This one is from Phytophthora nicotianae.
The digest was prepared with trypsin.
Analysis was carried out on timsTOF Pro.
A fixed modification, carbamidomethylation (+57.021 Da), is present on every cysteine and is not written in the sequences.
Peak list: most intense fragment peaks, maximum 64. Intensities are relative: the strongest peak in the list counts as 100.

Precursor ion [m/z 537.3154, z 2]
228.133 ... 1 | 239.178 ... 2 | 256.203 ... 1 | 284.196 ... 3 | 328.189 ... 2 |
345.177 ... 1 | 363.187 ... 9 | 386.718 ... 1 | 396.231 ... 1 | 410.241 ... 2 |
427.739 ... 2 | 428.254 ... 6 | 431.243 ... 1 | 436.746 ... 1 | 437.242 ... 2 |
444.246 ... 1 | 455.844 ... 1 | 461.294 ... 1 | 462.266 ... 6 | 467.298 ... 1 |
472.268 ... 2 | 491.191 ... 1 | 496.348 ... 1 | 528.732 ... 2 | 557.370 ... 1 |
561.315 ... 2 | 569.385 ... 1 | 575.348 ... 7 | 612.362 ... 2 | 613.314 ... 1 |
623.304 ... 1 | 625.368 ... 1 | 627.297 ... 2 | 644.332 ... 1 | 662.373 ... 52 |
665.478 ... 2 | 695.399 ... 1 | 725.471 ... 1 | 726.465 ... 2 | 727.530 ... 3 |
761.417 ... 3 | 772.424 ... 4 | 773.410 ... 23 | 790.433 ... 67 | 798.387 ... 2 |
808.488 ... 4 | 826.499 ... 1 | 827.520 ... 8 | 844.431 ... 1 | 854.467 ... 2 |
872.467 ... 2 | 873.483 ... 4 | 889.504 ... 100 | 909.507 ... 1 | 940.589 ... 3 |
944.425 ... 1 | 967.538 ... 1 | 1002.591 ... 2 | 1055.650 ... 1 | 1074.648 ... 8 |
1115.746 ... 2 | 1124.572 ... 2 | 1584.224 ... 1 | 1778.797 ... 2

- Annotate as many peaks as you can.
  363.187 (y3), 575.348 (y5), 662.373 (y6), 790.433 (y7), 889.504 (y8), 1002.591 (y9), 284.196 (b3), 612.362 (b6), 345.177 (y3-H2O), 444.246 (y4-H2O), 772.424 (y7-H2O), 773.410 (y7-NH3), 386.718 (y7-H2O²⁺), 872.467 (y8-NH3), 436.746 (y8-NH3²⁺), 909.507 (b9-H2O), 256.203 (a3), 228.133 (int VQ), 428.254 (int LVQS)

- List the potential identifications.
  1. ALVQSLVSEK (99%)

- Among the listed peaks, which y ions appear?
  y3, y5, y6, y7, y8 and y9.

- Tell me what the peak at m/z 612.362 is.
  That peak, m/z 612.362, is b6: the first 6 residues (ALVQSL), charge 1+.

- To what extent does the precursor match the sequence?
  +3.2 ppm, based on a calculated m/z of 537.3137.